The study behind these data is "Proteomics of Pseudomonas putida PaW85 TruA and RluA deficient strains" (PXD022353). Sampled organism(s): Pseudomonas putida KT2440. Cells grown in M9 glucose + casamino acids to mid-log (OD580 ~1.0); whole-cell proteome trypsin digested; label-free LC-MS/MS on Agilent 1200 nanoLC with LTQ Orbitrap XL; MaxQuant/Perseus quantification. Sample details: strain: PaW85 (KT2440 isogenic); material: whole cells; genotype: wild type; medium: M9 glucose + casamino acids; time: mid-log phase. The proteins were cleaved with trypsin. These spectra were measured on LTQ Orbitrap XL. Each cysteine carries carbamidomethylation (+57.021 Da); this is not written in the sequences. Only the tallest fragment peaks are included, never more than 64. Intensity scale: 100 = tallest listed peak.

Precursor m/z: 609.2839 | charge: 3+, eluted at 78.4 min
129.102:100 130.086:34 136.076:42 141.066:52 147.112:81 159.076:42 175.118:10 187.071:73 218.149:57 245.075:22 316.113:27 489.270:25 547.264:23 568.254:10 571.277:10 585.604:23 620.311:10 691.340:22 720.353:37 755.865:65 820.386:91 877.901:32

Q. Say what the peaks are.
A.
147.112,y1
489.270,y5
620.311,y6
691.340,y7
720.353,y13^2
755.865,y14^2
820.386,y15^2
547.264,y15^3
877.901,y16^2
585.604,y16^3
187.071,b2
316.113,b3
568.254,b10^2
129.102,y1-H2O
130.086,y1-NH3
159.076,a2
245.075,int(DE)
136.076,imm Y

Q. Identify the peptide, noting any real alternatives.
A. ADEAYRKADDAMAAAQ[+0.9840]K
Reliability: probable